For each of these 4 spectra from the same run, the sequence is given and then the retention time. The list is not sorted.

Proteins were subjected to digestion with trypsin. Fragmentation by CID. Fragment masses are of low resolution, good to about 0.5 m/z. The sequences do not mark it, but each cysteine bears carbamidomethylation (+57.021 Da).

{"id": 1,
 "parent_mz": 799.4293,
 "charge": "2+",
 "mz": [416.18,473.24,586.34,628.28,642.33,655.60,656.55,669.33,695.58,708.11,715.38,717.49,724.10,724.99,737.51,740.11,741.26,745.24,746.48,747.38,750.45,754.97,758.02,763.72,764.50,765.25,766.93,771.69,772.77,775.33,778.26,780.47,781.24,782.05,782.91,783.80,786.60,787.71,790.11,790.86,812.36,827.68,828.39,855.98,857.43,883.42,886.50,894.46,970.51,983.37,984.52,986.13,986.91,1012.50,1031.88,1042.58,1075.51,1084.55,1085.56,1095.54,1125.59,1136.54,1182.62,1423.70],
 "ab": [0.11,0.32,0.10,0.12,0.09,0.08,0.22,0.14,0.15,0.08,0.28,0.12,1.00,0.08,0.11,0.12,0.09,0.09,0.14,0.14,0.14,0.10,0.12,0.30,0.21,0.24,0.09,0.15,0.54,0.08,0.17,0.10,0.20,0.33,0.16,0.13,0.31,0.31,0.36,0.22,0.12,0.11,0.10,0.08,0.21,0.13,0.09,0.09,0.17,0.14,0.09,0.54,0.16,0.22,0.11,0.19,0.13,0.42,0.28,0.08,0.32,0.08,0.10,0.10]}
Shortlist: {"AQEEAVLAAELGQLR": "99%"}
Peaks accounted for: y3 at 416.18, y4 at 473.24, y5 at 586.34, b6 at 628.28, y6 at 715.38, y14++ at 763.72, y7 at 786.60, p-H2O++ at 790.11, b8 at 812.36, y8 at 857.43, b9 at 883.42, y9 at 970.51, b10 at 1012.50, b11 at 1125.59, b12 at 1182.62, b14 at 1423.70
RT (min): 67.5

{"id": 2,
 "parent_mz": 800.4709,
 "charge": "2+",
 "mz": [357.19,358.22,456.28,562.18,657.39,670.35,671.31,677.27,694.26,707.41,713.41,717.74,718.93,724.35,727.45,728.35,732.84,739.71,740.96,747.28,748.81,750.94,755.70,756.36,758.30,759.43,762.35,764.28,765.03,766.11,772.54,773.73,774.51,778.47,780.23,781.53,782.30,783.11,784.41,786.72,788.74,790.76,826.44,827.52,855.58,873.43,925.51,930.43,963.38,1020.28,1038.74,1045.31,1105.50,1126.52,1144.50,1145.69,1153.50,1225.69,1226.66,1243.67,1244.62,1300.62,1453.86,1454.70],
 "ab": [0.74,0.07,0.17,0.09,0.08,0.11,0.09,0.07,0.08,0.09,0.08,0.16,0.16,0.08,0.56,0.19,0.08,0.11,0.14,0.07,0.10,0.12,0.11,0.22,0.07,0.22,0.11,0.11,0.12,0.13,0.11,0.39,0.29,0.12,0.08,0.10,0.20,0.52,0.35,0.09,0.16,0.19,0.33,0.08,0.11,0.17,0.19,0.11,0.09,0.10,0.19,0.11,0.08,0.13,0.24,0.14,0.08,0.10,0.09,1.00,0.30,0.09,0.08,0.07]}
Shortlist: {"VSIFDLVVGDVVPLK": "99%"}
Peaks accounted for: y3 at 357.19, y3 iso1 at 358.22, y4 at 456.28, b5 at 562.18, b6-H2O at 657.39, y6 at 670.35, y13++ at 707.41, y7 at 727.45, y7 iso1 at 728.35, y14++ at 750.94, b7-H2O at 756.36, y8 at 826.44, y8 iso1 at 827.52, b8 at 873.43, y9 at 925.51, b9 at 930.43, y10 at 1038.74, b11-H2O at 1126.52, b11 at 1144.50, b11 iso1 at 1145.69, y11 at 1153.50, b12-H2O at 1225.69, b12-H2O iso1 at 1226.66, b12 at 1243.67, b12 iso1 at 1244.62, y12 at 1300.62, b14 at 1453.86, b14 iso1 at 1454.70
RT (min): 96.9

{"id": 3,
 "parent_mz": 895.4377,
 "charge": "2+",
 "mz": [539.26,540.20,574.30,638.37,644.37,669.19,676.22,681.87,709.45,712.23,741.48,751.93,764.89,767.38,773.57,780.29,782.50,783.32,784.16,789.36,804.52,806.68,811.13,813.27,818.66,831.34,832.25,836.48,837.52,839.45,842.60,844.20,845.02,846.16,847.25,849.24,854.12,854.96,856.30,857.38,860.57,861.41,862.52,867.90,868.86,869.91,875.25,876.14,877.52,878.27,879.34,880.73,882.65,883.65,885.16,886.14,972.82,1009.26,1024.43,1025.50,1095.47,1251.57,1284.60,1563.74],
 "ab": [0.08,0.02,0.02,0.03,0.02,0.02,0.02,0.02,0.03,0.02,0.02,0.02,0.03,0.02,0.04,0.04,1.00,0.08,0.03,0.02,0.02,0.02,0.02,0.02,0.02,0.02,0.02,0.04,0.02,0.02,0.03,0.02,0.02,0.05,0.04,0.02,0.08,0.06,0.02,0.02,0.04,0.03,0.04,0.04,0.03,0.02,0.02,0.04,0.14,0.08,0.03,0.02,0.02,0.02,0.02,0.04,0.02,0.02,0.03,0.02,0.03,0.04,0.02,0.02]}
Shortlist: {"LIPDQQAEDAAVSNYR": "99%"}
Peaks accounted for: y4 at 539.26, y4 iso1 at 540.20, y5 at 638.37, y6 at 709.45, y7 at 780.29, y14++ at 782.50, b8-H2O at 877.52, y9 at 1024.43, y10 at 1095.47, b12 at 1251.57, y14 at 1563.74
RT (min): 47.8

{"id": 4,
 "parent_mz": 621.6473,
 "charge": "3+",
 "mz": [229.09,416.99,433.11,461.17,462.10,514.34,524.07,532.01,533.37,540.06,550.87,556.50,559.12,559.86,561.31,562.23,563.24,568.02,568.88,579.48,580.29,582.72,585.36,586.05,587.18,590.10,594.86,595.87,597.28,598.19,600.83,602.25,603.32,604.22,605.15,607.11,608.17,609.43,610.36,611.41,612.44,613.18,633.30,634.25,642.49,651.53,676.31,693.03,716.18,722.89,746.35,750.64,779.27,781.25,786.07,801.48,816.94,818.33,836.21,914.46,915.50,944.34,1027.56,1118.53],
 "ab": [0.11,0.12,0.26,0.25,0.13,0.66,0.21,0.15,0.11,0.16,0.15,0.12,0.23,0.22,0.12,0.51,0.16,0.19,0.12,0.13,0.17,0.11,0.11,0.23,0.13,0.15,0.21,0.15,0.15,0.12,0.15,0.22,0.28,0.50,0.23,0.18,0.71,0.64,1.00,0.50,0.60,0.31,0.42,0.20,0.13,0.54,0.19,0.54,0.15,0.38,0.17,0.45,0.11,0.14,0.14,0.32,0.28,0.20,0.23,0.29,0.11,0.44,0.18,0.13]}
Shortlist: {"EYADFPLPIALAENSGR": "99%"}
Peaks accounted for: y4 at 433.11, y10++ at 514.34, b10++ at 559.12, y5 at 562.23, y5 iso1 at 563.24, b5-H2O at 608.17, y6 at 633.30, y6 iso1 at 634.25, b12++ at 651.53, y13++ at 693.03, y7 at 746.35, y14++ at 750.64, y15++ at 786.07, b7-H2O at 818.33, b7 at 836.21, y10 at 1027.56
RT (min): 78.1